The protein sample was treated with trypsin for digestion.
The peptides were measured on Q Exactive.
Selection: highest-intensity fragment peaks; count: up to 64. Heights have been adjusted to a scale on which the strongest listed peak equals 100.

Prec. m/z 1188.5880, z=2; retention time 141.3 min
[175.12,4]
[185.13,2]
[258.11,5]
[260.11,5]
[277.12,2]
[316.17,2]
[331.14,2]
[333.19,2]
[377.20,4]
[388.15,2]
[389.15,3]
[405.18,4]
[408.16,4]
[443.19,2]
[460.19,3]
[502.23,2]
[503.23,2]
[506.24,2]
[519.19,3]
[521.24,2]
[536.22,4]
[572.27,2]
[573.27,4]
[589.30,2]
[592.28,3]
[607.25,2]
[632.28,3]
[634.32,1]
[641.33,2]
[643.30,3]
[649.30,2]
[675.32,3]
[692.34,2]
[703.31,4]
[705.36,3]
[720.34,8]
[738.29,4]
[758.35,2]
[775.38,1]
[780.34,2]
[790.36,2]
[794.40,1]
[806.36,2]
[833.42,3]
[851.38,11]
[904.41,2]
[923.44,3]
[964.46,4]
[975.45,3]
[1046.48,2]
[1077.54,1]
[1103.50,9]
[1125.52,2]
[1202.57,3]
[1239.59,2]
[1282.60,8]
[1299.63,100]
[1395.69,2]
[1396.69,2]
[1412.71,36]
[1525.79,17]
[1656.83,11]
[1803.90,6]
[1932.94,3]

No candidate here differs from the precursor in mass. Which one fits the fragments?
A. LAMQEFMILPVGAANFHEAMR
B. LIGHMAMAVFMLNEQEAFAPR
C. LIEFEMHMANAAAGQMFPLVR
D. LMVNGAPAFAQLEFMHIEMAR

A
b and y ions matched to peaks: 23 for A, 2 for B, 1 for C and 3 for D.

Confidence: firm
Assignments: [(175.12, "y1"), (185.13, "b2"), (258.11, "internal QE"), (260.11, "internal MQ"), (277.12, "internal EF"), (316.17, "b3"), (331.14, "internal AMQ"), (377.20, "y3"), (389.15, "internal MQE"), (405.18, "internal QEF"), (408.16, "internal EFM"), (460.19, "internal AMQE"), (506.24, "y4"), (521.24, "internal EFMI"), (536.22, "internal MQEF"), (573.27, "b5"), (643.30, "y5"), (692.34, "a6"), (703.31, "b6-NH3"), (720.34, "b6"), (790.36, "y6"), (851.38, "b7"), (904.41, "y7"), (964.46, "b8"), (975.45, "y8"), (1046.48, "y9"), (1077.54, "b9"), (1103.50, "y10"), (1202.57, "y11"), (1282.60, "y12-NH3"), (1299.63, "y12"), (1395.69, "y13-NH3"), (1396.69, "y13-NH3 13C"), (1412.71, "y13"), (1525.79, "y14"), (1656.83, "y15"), (1803.90, "y16"), (1932.94, "y17")]